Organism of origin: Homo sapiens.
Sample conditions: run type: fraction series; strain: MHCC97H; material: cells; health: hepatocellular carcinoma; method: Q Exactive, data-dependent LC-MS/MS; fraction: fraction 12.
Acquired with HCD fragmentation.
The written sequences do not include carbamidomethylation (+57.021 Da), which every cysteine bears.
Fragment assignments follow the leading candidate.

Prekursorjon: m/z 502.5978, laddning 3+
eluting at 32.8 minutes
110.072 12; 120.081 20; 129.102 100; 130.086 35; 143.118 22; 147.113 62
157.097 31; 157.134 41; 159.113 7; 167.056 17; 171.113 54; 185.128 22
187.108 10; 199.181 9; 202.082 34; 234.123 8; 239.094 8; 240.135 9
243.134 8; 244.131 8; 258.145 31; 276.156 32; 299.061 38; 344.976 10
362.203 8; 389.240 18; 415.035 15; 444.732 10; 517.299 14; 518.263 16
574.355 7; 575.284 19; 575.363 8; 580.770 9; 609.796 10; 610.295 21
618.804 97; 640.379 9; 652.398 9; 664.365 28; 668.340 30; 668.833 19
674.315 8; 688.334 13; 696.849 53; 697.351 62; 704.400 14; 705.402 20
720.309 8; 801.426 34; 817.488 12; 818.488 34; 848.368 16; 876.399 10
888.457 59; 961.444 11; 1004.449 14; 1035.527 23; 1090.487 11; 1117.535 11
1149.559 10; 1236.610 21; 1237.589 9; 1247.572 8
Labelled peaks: imm H (110.07); imm F (120.08); y1-H2O (129.10); y1-NH3 (130.09); a2 (143.12); y1 (147.11); int GV (157.10); int VS-CO (159.11); b2 (171.11); int VS (187.11); int SN (202.08); int IE (243.13); int GVS (244.13); y2-H2O (258.15); y2 (276.16); y3 (389.24); y7^2 (444.73); y4 (517.30); y8^2 (518.26); y9^2 (575.28); y10-H2O^2 (609.80); y10-NH3^2 (610.30); y10^2 (618.80); y5 (664.37); y11^2 (668.34); b7-NH3 (688.33); y12^2 (696.85); y12^2 13C (697.35); y6 (801.43); y7 (888.46); y8 (1035.53); b10 (1117.54); y9 (1149.56); y10 (1236.61)
Potential peptides:
1. LGVSNFSHFQIEK (prob. 99%)
PTMs: none; Molecular formula: C69H104N18O20; Calculated mass: 1504.7674 Da; Precursor mass error: +2.7 ppm; Intensity explained: 71%; Backbone bonds with an ion: 12 of 12; Protein match: Aldo-keto reductase family 1 member B10 (AKR1B10, O60218); Residues: 157-169; Stretches of unproven order: none